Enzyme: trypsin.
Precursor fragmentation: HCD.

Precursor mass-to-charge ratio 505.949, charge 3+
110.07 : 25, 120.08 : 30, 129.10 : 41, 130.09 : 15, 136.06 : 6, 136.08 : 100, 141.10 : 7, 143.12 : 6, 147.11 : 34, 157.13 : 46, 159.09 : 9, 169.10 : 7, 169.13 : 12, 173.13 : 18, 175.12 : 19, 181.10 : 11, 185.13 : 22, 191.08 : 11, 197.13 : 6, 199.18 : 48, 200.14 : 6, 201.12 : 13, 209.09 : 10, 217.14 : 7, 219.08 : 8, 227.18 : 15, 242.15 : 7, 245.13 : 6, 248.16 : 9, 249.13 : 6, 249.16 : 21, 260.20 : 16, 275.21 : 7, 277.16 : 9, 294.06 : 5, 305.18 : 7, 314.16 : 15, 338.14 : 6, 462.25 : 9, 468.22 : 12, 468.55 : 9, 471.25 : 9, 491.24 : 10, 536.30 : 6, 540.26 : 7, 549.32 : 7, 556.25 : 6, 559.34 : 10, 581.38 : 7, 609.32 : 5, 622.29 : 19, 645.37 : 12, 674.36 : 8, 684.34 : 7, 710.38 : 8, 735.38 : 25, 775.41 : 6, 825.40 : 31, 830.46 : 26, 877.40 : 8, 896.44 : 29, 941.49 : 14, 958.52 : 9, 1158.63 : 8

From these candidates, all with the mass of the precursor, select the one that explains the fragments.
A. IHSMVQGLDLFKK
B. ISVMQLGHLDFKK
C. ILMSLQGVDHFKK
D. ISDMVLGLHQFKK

Option C.

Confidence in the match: 0.99
Peak identities: y(1) (147.11), y(2) (275.21), y(4) (559.34), y(5) (674.36), y(7) (830.46), y(8) (958.52), y(9)(2+) (536.30), y(10) (1158.63), b(2) (227.18), y(1)-H2O (129.10), y(1)-NH3 (130.09), y(8)-NH3 (941.49), y(8)-NH3(2+) (471.25), a(2) (199.18), imm H (110.07), imm F (120.08)